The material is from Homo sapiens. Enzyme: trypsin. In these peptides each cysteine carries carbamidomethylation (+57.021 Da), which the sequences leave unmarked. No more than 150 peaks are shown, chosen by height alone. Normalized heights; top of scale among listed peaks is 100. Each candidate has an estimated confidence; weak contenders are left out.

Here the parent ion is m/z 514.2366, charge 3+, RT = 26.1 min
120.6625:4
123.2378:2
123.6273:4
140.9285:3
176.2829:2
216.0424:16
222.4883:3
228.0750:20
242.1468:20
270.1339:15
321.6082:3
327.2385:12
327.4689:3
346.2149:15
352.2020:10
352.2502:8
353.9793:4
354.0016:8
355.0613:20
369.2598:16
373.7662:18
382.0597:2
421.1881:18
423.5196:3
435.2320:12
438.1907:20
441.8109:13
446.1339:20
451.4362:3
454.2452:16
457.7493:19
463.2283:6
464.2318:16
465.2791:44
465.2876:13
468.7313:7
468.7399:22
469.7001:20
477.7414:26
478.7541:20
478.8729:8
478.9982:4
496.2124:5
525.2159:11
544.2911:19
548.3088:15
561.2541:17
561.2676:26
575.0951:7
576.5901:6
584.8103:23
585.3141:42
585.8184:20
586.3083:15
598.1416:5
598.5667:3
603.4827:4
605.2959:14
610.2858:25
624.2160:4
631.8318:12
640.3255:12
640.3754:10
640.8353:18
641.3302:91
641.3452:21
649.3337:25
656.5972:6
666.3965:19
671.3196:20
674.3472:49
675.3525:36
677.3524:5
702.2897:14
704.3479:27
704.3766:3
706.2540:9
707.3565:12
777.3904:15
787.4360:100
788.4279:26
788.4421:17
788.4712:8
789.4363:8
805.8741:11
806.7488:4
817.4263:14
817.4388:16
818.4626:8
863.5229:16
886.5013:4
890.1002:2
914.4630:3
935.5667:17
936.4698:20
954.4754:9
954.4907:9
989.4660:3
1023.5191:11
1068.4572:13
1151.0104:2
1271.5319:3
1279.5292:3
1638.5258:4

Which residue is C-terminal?
Lysine, symbol K.

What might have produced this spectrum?
Y[Phospho]ETIHLTEEPTK
Confidence: 0.98

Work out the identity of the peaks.
mz,ion
216.0424,a1
355.0613,b2-18
446.1339,a3
468.7399,y8-18^2
469.7001,b7^2
477.7414,y8^2
525.2159,b8-18^2
584.8103,y10^2
640.3255,y11-18^2
649.3337,y11^2
704.3479,y6
706.2540,b5-18
817.4263,y7
936.4698,y8-18
954.4907,y8

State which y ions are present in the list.
y6, y7, y8, y10 and y11.